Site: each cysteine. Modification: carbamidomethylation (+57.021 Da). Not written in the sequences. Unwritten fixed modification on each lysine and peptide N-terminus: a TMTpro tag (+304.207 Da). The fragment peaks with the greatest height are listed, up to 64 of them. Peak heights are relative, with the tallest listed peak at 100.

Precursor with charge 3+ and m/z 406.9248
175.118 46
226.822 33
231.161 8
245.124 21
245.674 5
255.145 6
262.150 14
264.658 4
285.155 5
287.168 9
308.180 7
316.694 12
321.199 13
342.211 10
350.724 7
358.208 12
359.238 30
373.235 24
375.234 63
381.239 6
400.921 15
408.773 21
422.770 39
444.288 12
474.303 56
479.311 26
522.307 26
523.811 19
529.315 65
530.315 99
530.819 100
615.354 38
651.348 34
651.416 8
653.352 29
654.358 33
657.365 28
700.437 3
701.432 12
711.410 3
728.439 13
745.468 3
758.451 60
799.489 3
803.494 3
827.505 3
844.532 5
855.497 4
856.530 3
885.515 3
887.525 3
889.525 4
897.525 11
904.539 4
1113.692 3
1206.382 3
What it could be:
#1 RGNIVLSR	confident, 99%
PTMs: only the fixed ones; Matched intensity: 44%; Species: Bdellovibrio bacteriovorus; Observed mass: 1217.753 Da
Marked peaks:
ion	m/z
y1	175.118
b1++	231.161
y2-NH3	245.124
y2	262.150
GNI internal	285.155
b3-NH3++	308.180
b3++	316.694
y6-H2O++	342.211
y3-NH3	358.208
b4++	373.235
y3	375.234
precursor-H2O+++	400.921
b5++	422.770
y4	474.303
b6++	479.311
b3-NH3	615.354
y6	701.432
b4-NH3	728.439
b4	745.468
y7	758.451
b5-NH3	827.505
b5	844.532

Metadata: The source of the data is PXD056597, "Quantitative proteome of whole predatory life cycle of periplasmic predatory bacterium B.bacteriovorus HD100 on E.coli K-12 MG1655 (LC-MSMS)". Source species: Bdellovibrio bacteriovorus HD100. The sample: strain: HD100 and K-12 MG1655; material: cell pellet; genotype: wild type; medium: Ca/HEPES buffer. Digestion of the proteins employed trypsin. Recorded on Orbitrap Fusion Lumos.